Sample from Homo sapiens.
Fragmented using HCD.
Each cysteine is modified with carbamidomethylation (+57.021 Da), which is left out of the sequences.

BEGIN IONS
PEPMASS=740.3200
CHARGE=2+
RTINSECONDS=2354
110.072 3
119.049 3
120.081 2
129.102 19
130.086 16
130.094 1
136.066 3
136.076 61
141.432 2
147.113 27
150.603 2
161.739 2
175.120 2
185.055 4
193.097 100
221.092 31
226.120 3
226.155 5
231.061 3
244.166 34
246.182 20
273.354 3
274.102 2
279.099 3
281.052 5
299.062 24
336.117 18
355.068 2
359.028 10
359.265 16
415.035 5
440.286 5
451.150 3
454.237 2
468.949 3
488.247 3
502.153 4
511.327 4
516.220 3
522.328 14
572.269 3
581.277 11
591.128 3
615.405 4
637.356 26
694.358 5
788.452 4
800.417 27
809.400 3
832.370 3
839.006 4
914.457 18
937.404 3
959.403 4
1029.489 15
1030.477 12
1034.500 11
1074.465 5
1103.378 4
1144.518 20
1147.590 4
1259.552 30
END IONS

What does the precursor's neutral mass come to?
1478.625 Da, i.e. (m/z − 1.00728) × 2.

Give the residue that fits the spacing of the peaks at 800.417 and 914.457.
Between the peaks lies a gap of 114.040, matching asparagine (N), for which the residue mass is 114.043.

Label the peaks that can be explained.
| m/z | ion |
|---|---|
| 129.102 | y1-H2O+ |
| 130.086 | y1-NH3+ |
| 136.076 | imm. Y |
| 147.113 | y1+ |
| 193.097 | a2+ |
| 221.092 | b2+ |
| 231.061 | internal DD |
| 246.182 | y2+ |
| 279.099 | internal YD |
| 336.117 | b3+ |
| 359.265 | y3+ |
| 451.150 | b4+ |
| 522.328 | y4+ |
| 637.356 | y5+ |
| 800.417 | y6+ |
| 914.457 | y7+ |
| 1029.489 | y8+ |
| 1144.518 | y9+ |
| 1259.552 | y10+ |

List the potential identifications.
GYDDDNYDYIVK, probability 99%

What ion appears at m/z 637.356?
That's y5+ at m/z 637.356, in other words the last 5 residues (DYIVK), charge 1+.

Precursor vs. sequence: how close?
By calculation the m/z is 740.3174, which means an error of +3.6 ppm.